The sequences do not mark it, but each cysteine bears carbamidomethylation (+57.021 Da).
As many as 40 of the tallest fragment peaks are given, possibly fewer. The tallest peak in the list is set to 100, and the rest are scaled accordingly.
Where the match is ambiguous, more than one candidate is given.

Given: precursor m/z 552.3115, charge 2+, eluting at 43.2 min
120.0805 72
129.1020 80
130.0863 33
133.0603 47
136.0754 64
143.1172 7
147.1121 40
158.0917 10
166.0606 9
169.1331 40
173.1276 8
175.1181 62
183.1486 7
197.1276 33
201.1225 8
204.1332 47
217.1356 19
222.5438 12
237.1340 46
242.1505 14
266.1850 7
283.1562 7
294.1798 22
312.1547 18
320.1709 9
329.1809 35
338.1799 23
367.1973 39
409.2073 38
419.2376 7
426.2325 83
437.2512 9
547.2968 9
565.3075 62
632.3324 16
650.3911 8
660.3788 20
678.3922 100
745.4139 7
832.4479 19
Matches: {"VHTVQLPPVN": "very strong"}
Modified residues: none; Monoisotopic mass: 1102.6135 Da; Error: -4.6 ppm; Matched intensity: 53%; Bonds covered: 7 of 9; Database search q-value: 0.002; Protein: Scm polycomb group protein like 2 (Scml2, B1AVB3); Order not fixed by the main ion series: V1-H2, P8-V9
Peaks accounted for: 678.3922 is b6, 426.2325 is y4, 565.3075 is b5, 133.0603 is y1, 237.1340 is b2, 169.1331 is int. PV-CO, 409.2073 is y4-NH3, 329.1809 is y3, 197.1276 is int. PV, 338.1799 is b3, 294.1798 is int. PPV, 660.3788 is b6-H2O, 312.1547 is y3-NH3, 242.1505 is int. QL, 320.1709 is b3-H2O, 547.2968 is b5-H2O, 437.2512 is b4, 201.1225 is int. TV, 173.1276 is int. TV-CO, 419.2376 is b4-H2O, 283.1562 is b5^2

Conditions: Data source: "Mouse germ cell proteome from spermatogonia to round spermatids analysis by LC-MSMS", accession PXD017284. Sample species: Mus musculus. Enzyme: trypsin. Acquired on Q Exactive HF with HCD.